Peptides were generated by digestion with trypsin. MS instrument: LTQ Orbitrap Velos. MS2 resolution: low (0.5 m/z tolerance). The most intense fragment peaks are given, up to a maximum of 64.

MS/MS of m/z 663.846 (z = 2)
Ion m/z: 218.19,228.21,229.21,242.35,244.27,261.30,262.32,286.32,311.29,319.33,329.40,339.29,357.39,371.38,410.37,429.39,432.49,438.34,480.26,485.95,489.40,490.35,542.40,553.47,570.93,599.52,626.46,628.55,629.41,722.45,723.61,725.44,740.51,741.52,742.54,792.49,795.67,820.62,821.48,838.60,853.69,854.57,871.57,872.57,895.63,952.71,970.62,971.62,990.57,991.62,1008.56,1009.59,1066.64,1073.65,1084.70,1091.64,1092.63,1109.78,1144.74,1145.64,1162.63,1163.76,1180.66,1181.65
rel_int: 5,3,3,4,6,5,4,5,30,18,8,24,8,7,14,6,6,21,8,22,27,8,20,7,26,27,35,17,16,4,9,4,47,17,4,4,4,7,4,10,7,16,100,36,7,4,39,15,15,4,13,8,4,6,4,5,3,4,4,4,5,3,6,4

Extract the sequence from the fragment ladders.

The precursor sits at m/z 663.846 with charge 2+, so the neutral mass is 1325.677 Da.

The y series goes from the C-terminus, and its starting value is water plus a proton (19.018):
y2 218.19: +199.17 = maybe A + K/Q; order not shown
y3 319.33: +101.14 = T
y4 432.49: +113.16 = L/I
y5 489.40: +56.91 = G
y6 626.46: +137.06 = H
y7 740.51: +114.05 = N
y8 871.57: +131.06 = M
y9 970.62: +99.05 = V
Remainder from the last y ion to MH+: 356.06 = an unread stretch

b ladder (N-terminus first), start = proton (1.007):
b? 244.27: +243.26 = maybe D + K/Q, or E + N, or G + W, or R + S; order not shown
b? 357.39: +113.12 = L/I
b? 838.60: +481.21 = an unread stretch
b? 895.63: +57.03 = G
b? 1008.56: +112.93 = L/I
b? 1109.78: +101.22 = T
Subtracting water and the last b ion from MH+: 198.89 = maybe A + K/Q; order not shown

That gives [243.26 Da]LVMNHGLT[199.17 Da]; these steps do not settle the rest. Each L may be isoleucine.

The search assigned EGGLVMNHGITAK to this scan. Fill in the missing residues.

- EGG: calculated 243.086, observed 243.26
- AK: calculated 199.132, observed 199.17
Total: 1325.676 Da calculated, 1325.677 Da from the precursor.

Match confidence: 99%
Assignments:
218.19 → y2
244.27 → b3
319.33 → y3
329.40 → a4
339.29 → b4-H2O
357.39 → b4
432.49 → y4
438.34 → b5-H2O
485.95 → y9(2+)
489.40 → y5
490.35 → y5+i
542.40 → y10(2+)
570.93 → y11(2+)
599.52 → y12(2+)
626.46 → y6
722.45 → y7-H2O
740.51 → y7
741.52 → y7+i
820.62 → b8-H2O
838.60 → b8
854.57 → y8-NH3
871.57 → y8
872.57 → y8+i
895.63 → b9
970.62 → y9
971.62 → y9+i
990.57 → b10-H2O
1008.56 → b10
1009.59 → b10+i
1066.64 → y10-NH3
1091.64 → b11-H2O
1109.78 → b11
1162.63 → b12-H2O